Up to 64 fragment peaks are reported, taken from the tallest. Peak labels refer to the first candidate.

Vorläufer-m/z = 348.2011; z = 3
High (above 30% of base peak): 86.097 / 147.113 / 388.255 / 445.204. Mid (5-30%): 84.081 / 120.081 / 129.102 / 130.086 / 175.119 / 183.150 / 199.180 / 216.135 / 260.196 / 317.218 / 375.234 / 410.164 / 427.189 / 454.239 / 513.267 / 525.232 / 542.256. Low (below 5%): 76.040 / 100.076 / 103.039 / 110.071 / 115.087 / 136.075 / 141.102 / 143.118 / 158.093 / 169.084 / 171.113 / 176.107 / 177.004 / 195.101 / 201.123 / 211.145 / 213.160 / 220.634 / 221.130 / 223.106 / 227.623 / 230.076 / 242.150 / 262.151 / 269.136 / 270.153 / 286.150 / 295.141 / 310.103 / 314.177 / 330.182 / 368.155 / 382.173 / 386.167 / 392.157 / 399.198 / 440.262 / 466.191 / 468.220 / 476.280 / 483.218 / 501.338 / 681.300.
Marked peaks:
| m/z | ion |
|---|---|
| 86.097 | imm L/I |
| 388.255 | y4 |
| 147.113 | y1 |
| 445.204 | b4 |
| 129.102 | y1-H2O |
| 542.256 | b5 |
| 130.086 | y1-NH3 |
| 84.081 | imm K-NH3 |
| 317.218 | y3 |
| 427.189 | b4-H2O |
| 260.196 | y2 |
| 216.135 | b2 |
| 183.150 | internal-PI-CO |
| 525.232 | b5-NH3 |
| 223.106 | b4++ |
| 143.118 | internal-GL-CO |
| 242.150 | internal-IAG |
| 501.338 | y5 |
| 211.145 | internal-PI |
| 171.113 | internal-GL |
| 230.076 | internal-ND |
Sequence: SKNDPIAGLK
Certainty: 99%
Alternatives: n/a
PTMs: none | Chemical formula: C45H79N13O15 | Calculated mass: 1041.5819 Da | Mass error: -0.4 ppm | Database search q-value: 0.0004 | From protein: Pyruvate dehydrogenase E1 component subunit alpha, mitochondrial (PDA1, P16387) | Taxon: Saccharomyces cerevisiae | Order taken from the database: S1-K2, N3-D4

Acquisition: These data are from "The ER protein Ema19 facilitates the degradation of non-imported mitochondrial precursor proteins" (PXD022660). Species in the dataset: Chlamydomonas reinhardtii and Saccharomyces cerevisiae. Conditions of this sample: material: cell lysate; medium: full medium with 2% glucose; extract: GFP-Trap co-immunoprecipitation, on-bead tryptic digest. Enzyme: trypsin. MS used: Q Exactive HF. The software merged each recognised isotope cluster into one peak at charge 1.